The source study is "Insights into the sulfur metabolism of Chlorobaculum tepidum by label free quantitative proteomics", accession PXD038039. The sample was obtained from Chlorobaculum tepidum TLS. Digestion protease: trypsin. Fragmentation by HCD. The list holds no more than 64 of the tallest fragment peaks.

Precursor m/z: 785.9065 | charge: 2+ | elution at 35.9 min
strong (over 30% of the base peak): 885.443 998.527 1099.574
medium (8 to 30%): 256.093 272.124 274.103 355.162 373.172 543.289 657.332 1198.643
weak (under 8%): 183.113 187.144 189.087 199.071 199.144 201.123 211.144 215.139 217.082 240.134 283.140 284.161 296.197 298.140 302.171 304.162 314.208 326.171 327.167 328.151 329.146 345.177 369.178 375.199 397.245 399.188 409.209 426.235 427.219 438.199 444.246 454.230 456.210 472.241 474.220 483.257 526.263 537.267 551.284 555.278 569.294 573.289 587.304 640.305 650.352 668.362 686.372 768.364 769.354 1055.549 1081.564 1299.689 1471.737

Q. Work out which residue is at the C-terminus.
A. R, that is, arginine.

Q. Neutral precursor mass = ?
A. 1569.798 Da, from (m/z − 1.00728) × 2.

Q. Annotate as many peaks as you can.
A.
- 304.16: y2 +ER
- 375.20: y3 +A
- 543.29: y5 +PA
- 657.33: y6 +N
- 885.44: y8 +VE
- 998.53: y9 +L
- 1099.57: y10 +T
- 1198.64: y11 +V
- 1299.69: y12 +T
- 650.35: y12^2+
- 1471.74: y14 +GD
- 272.12: b3 +VGD
- 373.17: b4 +T
- 472.24: b5 +V
- 573.29: b6 +T
- 686.37: b7 +L
- 526.26: y5-17
- 640.31: y6-17
- 768.36: y7-18
- 769.35: y7-17
- 1081.56: y10-18
- 355.16: b4-18
- 454.23: b5-18
- 555.28: b6-18
- 668.36: b7-18
- 345.18: a4
- 444.25: a5
- 183.11: TV-18 internal
- 187.14: TL-28 internal
- 189.09: DT-28 internal
- 199.07: DT-18 internal
- 201.12: TV internal
- 215.14: TL internal
- 217.08: DT internal
- 240.13: PAA internal
- 256.09: GDT-18 internal
- 274.10: GDT internal
- 283.14: NPA internal
- 284.16: TVT-18 internal
- 296.20: VTL-18 internal
- 302.17: TVT internal
- 314.21: VTL internal
- 369.18: PAAE internal

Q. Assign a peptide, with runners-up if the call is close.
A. VGDTVTLVENPAAER (prob. 99%)

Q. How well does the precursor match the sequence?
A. Calculation gives m/z 785.9072, hence an error of -0.9 ppm.

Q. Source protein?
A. Elongation factor 4 (lepA, Q8KCH0), residues 278 to 292.

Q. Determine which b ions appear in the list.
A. b3, b4, b5, b6 and b7.

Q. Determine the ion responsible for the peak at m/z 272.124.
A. The annotation at m/z 272.124 is b3, which stands for the first 3 residues (VGD), charge 1+.